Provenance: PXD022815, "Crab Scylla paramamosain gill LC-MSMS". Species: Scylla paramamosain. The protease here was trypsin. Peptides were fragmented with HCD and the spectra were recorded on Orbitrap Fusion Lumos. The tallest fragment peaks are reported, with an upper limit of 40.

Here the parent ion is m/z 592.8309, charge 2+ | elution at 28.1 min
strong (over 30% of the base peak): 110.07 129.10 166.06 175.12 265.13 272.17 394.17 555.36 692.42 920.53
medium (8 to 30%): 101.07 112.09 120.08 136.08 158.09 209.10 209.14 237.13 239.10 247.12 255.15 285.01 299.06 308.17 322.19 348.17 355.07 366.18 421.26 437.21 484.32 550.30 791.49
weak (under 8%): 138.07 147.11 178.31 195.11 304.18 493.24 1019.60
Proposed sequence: [+27.9949]-HVEVHALVPR
Certainty: probable
Neutral mass: 1183.647 Da
Stretches of unproven order: L7-V8
Ion assignments: 175.12 y1+ | 272.17 y2+ | 484.32 y4+ | 555.36 y5+ | 692.42 y6+ | 791.49 y7+ | 920.53 y8+ | 1019.60 y9+ | 166.06 b1+ | 265.13 b2+ | 394.17 b3+ | 493.24 b4+ | 158.09 y1-NH3+ | 255.15 y2-NH3+ | 247.12 b2-H2O+ | 138.07 a1+ | 237.13 a2+ | 366.18 a3+ | 209.10 internal HA | 308.17 internal VHA | 322.19 internal HAL | 421.26 internal VHAL | 437.21 internal EVHA | 110.07 H immonium | 112.09 R-NH3 immonium